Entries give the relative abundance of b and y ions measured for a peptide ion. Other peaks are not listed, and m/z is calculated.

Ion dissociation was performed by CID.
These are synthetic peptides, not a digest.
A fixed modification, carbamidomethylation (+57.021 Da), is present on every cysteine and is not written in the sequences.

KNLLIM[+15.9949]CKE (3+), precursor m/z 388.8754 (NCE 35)
138.581/1 y2++; 148.060/119 y1; 178.618/3 b3++; 218.597/21 y3++; 235.160/45 b4++; 243.145/30 b2; 276.155/44 y2; 291.702/550 b5++;
292.114/550 y4++; 348.656/406 y5++; 356.229/242 b3; 365.220/446 b6++; 405.198/89 y6++; 436.186/429 y3; 445.235/36 b7++; 461.740/70 y7++;
469.313/999 b4; 509.283/183 b8++; 582.397/291 b5; 583.221/965 y4; 696.305/75 y5; 729.433/12 b6; 809.390/3 y6; 889.463/7 b7

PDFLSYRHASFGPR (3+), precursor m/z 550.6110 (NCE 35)
165.100/1 y3++; 175.119/3 y1; 213.087/129 b2; 238.634/1 y4++; 272.172/7 y2; 282.150/1 y5++; 317.669/2 y6++; 329.193/17 y3;
360.155/114 b3; 386.198/23 y7++; 440.222/27 b7++; 464.249/39 y8++; 473.239/33 b4; 476.262/44 y4; 508.751/66 b8++; 544.270/162 b9++;
545.781/45 y9++; 560.271/9 b5; 563.294/122 y5; 587.786/38 b10++; 589.297/369 y10++; 634.331/69 y6; 645.839/250 y11++; 661.320/14 b11++;
689.831/24 b12++; 719.373/999 y12++; 723.335/4 b6; 738.357/7 b13++; 771.390/49 y7; 776.886/584 y13++; 879.436/11 b7; 927.491/1 y8;
1016.495/5 b8; 1087.532/1 b9; 1090.554/1 y9; 1174.564/1 b10; 1378.654/1 b12

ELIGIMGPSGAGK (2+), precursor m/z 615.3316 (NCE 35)
204.134/18 y2; 243.134/87 b2; 275.171/5 y3; 332.193/19 y4; 352.673/6 y8++; 356.218/48 b3; 409.215/8 y9++; 413.239/97 b4;
419.225/4 y5; 437.726/10 y10++; 494.268/314 y11++; 516.278/167 y6; 526.324/253 b5; 550.810/11 y12++; 573.299/751 y7; 657.364/235 b6;
704.340/999 y8; 714.385/77 b7; 811.438/1 b8; 817.424/89 y9; 874.445/435 y10; 898.470/11 b9; 955.492/3 b10; 987.529/121 y11;
1026.529/43 b11; 1083.550/10 b12; 1100.613/1 y12

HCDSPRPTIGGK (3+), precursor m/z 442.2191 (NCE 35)
131.081/1 y3++; 147.113/34 y1; 204.134/25 y2; 207.066/8 b3++; 238.147/2 y5++; 250.582/4 b4++; 261.156/55 y3; 286.674/17 y6++;
298.097/134 b2; 299.108/18 b5++; 364.724/15 y7++; 374.240/21 y4; 377.158/96 b6++; 413.124/419 b3; 413.251/419 y8++; 425.685/14 b7++;
456.767/759 y9++; 475.287/10 y5; 476.209/46 b8++; 500.156/45 b4; 514.280/185 y10++; 532.751/75 b9++; 561.261/185 b10++; 572.340/128 y6;
589.772/397 b11++; 594.296/999 y11++; 728.441/2 y7; 753.310/6 b6; 825.494/16 y8; 912.526/6 y9; 951.410/3 b8

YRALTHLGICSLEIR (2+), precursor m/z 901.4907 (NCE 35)
288.203/498 y2; 320.172/89 b2; 391.209/50 b3; 417.246/37 y3; 428.245/38 b7++; 456.756/96 b8++; 474.253/14 y8++; 504.293/39 b4;
513.298/62 b9++; 530.330/46 y4; 530.795/46 y9++; 593.313/44 b10++; 599.324/134 y10++; 605.341/154 b5; 617.362/146 y5; 693.372/188 b12++;
706.390/48 y12++; 741.909/55 y13++; 742.399/286 b6; 757.893/571 b13++; 777.392/158 y6; 814.435/263 b14++; 855.484/535 b7; 890.476/119 y7;
912.505/66 b8; 947.498/525 y8; 1025.589/212 b9; 1060.582/330 y9; 1185.620/23 b10; 1197.641/310 y10; 1272.652/36 b11; 1298.688/208 y11;
1385.736/784 b12; 1411.773/93 y12; 1482.810/305 y13; 1514.778/999 b13; 1627.862/301 b14; 1638.911/4 y14

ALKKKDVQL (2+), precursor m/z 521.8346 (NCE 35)
185.128/51 b2; 260.160/66 y2; 285.210/2 b5++; 313.223/33 b3; 359.229/62 y3; 392.258/49 b7++; 429.774/598 y7++; 441.318/58 b4;
456.287/999 b8++; 474.256/14 y4; 486.316/150 y8++; 569.413/69 b5; 602.351/190 y5; 684.440/127 b6; 730.446/372 y6; 783.509/216 b7;
858.541/170 y7; 911.567/15 b8; 971.625/1 y8

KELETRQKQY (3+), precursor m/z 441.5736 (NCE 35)
182.081/68 y1; 186.118/1 b3++; 250.639/2 b4++; 258.145/28 b2; 283.650/1 y4++; 310.140/47 y2; 361.701/5 y5++; 371.229/7 b3;
379.214/13 b6++; 412.225/999 y6++; 438.235/1 y3; 443.243/12 b7++; 476.746/37 y7++; 500.271/139 b4; 507.291/243 b8++; 533.288/392 y8++;
566.293/17 y4; 571.320/190 b9++; 597.809/820 y9++; 722.394/3 y5; 757.420/9 b6; 823.442/10 y6; 885.479/44 b7; 952.485/6 y7;
1013.574/4 b8

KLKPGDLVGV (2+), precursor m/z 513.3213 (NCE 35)
175.108/117 y2; 242.186/312 b2; 274.176/80 y3; 320.195/12 b6++; 370.281/613 b3; 376.737/87 b7++; 387.260/41 y4; 392.732/1 y8++;
426.271/703 b8++; 449.274/17 y9++; 454.782/225 b9++; 467.334/39 b4; 524.355/9 b5; 559.309/8 y6; 639.382/187 b6; 656.361/999 y7;
752.466/253 b7; 784.456/320 y8; 851.535/348 b8; 897.540/402 y9; 908.556/62 b9